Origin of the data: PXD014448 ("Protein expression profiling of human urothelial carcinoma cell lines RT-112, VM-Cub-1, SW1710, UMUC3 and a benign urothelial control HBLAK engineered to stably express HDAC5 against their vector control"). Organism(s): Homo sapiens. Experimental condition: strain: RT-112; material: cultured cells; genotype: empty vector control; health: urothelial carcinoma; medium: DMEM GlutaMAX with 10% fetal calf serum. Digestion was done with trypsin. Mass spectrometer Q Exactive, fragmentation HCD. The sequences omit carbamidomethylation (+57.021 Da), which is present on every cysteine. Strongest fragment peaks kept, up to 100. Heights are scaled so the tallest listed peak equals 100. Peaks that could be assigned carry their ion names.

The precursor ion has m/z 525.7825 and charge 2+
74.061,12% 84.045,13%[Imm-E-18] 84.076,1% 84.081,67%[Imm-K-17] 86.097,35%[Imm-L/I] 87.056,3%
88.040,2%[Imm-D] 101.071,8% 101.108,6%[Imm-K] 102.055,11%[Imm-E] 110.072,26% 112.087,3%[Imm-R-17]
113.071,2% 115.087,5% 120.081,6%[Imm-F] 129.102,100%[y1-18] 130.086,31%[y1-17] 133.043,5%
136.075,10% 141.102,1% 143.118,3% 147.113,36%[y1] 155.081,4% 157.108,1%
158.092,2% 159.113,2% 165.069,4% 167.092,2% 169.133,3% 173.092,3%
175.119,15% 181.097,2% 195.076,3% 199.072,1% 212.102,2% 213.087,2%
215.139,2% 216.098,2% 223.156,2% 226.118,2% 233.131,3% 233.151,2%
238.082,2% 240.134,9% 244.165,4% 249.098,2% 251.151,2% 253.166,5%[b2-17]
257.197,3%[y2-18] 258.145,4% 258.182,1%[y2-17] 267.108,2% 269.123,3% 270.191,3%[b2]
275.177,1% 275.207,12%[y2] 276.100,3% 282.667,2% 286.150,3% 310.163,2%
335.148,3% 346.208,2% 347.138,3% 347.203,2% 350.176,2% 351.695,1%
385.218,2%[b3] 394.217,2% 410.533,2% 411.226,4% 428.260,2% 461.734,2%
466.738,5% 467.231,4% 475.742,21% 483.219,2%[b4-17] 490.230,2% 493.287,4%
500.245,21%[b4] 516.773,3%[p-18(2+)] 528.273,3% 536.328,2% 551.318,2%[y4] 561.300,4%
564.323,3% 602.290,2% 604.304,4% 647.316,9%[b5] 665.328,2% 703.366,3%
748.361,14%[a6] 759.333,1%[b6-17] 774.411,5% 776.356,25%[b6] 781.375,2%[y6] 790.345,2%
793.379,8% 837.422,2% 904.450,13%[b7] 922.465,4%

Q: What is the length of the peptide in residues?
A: 8 residues long.

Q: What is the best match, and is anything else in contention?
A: LRDDFEKK
Est. probability: 0.99

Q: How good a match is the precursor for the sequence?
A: Calculated m/z 525.7826 implies an error of -0.1 ppm.

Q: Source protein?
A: Thyroid hormone receptor-associated protein 3 (THRAP3, Q9Y2W1), residues 414 to 421.

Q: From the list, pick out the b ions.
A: b2, b3, b4, b5, b6 and b7.

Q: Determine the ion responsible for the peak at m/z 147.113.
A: m/z 147.113 corresponds to y1, i.e. the last residue (K), charge 1+.